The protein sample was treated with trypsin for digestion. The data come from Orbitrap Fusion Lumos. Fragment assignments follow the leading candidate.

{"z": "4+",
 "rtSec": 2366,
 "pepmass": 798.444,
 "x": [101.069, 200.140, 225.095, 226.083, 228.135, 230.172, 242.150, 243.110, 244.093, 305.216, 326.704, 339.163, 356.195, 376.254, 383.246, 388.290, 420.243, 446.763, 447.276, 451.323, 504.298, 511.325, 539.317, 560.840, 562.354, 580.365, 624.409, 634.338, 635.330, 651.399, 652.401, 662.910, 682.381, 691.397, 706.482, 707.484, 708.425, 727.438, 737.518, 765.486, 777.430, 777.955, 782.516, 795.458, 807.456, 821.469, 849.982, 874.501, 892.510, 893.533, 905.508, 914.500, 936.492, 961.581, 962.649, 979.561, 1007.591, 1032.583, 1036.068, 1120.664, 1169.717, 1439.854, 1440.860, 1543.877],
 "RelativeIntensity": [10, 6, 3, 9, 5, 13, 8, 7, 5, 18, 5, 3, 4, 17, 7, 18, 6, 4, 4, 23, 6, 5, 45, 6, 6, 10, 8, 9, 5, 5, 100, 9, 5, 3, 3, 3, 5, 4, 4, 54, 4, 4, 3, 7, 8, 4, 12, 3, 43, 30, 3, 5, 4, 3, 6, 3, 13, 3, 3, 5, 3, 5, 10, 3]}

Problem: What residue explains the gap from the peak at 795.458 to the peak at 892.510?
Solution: The two peaks differ by 97.052; this matches proline (P), residue mass 97.053.

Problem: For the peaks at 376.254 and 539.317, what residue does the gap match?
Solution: Gap: 163.063 | Match: tyrosine (Y) | Residue mass: 163.063

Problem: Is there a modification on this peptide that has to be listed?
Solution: Yes. Modification entry: a TMTpro tag on the N-terminus, a TMTpro tag on K15 and a TMTpro tag on K20.

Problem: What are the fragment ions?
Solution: b3 at 652.401, b4 at 765.486, b2 at 539.317, y5 at 892.510, y1 at 451.323, intact tag at 305.216, b1 at 376.254, b6 at 1007.591, y10^2 at 849.982, y2 at 580.365, y6^2 at 662.910, int. NE-H2O at 226.083, a3 at 624.409, int. LQ at 242.150, int. QN at 243.110, y4 at 795.458, y2-H2O at 562.354, int. NL-CO at 200.140, int. NE at 244.093, int. NL at 228.135, y3 at 708.425, b7 at 1120.664, y11^2 at 914.500, a2 at 511.325, int. LQN at 356.195, y9^2 at 821.469, y8^2 at 777.955, y7^2 at 727.438, y5^2 at 446.763, y5-H2O at 874.501, y3-NH3 at 691.397, y11-H2O^2 at 905.508

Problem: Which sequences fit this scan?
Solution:
1. (tmtpro)-AYLLQNLNEEGSTEK(tmtpro)PSQEK(tmtpro), probability 0.99

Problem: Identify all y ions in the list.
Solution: y1, y2, y3, y4, y5, y6, y7, y8, y9, y10 and y11.